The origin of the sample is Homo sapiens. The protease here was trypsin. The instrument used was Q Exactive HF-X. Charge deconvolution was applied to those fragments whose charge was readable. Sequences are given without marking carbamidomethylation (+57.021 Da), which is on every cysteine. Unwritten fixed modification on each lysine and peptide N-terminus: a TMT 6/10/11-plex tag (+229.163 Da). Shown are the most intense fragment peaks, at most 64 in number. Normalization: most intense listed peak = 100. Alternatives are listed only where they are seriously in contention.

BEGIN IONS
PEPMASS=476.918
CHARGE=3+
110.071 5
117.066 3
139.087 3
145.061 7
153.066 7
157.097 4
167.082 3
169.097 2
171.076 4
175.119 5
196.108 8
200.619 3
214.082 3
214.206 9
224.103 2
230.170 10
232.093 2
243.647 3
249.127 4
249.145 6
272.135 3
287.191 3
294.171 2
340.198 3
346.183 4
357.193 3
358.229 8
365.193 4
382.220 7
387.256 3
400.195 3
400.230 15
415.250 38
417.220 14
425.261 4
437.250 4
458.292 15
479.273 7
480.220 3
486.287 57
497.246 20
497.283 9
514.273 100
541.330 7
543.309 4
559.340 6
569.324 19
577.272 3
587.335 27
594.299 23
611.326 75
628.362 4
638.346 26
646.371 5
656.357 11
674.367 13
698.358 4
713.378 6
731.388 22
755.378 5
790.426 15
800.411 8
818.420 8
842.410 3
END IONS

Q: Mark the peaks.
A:
346.183 → y3 +GRN
417.220 → y4 +A
514.273 → y5 +P
611.326 → y6 +P
698.358 → y7 +S
755.378 → y8 +G
842.410 → y9 +S
287.191 → b1 +G
358.229 → b2 +A
415.250 → b3 +G
486.287 → b4 +A
587.335 → b5 +T
674.367 → b6 +S
731.388 → b7 +G
818.420 → b8 +S
272.135 → y2-NH3
400.195 → y4-NH3
497.246 → y5-NH3
249.127 → y5-NH3++
594.299 → y6-NH3
569.324 → b5-H2O
656.357 → b6-H2O
713.378 → b7-H2O
800.411 → b8-H2O
387.256 → a3
458.292 → a4
559.340 → a5
646.371 → a6
790.426 → a8
117.066 → internal SG-CO
145.061 → internal SG
169.097 → internal PA
214.082 → internal SGS-H2O
232.093 → internal SGS
382.220 → internal PAGR
479.273 → internal PPAGR
230.170 → tag ion

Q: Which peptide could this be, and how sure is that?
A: GAGATSGSPPAGRN [firm]

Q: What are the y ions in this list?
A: y3, y4, y5, y6, y7, y8 and y9.

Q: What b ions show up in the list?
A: b1, b2, b3, b4, b5, b6, b7 and b8.

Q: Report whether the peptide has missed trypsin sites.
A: After R13; 1 in total.